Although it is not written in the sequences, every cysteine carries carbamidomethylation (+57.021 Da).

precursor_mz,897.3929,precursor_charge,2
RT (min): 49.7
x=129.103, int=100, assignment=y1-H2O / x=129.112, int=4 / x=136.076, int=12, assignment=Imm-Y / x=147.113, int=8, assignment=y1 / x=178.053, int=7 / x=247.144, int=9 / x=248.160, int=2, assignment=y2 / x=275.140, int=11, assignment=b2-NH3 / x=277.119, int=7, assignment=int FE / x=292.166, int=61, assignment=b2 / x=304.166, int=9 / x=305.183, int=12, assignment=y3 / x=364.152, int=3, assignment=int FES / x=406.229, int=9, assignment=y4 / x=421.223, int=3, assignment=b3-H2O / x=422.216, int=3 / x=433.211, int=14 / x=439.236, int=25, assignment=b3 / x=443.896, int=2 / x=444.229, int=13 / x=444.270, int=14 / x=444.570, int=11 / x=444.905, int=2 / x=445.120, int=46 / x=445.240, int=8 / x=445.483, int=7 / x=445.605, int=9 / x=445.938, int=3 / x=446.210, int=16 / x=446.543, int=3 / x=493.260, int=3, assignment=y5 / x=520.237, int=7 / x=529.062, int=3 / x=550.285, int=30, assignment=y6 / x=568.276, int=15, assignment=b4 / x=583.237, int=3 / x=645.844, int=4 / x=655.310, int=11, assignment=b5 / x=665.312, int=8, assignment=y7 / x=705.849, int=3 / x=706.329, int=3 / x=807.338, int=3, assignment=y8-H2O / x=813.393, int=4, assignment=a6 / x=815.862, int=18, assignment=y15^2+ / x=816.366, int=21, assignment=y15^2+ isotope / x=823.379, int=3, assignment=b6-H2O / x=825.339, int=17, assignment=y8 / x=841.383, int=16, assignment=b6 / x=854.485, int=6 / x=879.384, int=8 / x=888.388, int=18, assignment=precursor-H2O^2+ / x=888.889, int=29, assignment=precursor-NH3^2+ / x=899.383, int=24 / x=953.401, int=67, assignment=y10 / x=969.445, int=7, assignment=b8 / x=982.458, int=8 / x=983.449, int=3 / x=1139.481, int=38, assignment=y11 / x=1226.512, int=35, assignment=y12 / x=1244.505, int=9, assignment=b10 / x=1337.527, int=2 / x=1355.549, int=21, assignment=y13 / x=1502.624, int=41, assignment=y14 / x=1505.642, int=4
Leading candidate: YKFESWGACDGSTGTK
Conf.: firm
Not ruled out: none close
Mods: only the fixed ones
Elemental formula: C78H112N20O27S
Matched intensity: 72%
Bond coverage: 14 of 15
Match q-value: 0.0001
Taxon: Rattus norvegicus
Measured neutral mass: 1792.771 Da

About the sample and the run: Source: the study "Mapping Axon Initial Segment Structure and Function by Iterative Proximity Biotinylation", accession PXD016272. The sample was sourced from Rattus norvegicus. Recorded for this sample: strain: Sprague-Dawley; material: primary hippocampal neurons; extract: streptavidin pull-down of biotinylated proteins. Digest: trypsin. Fragment ions were generated by HCD.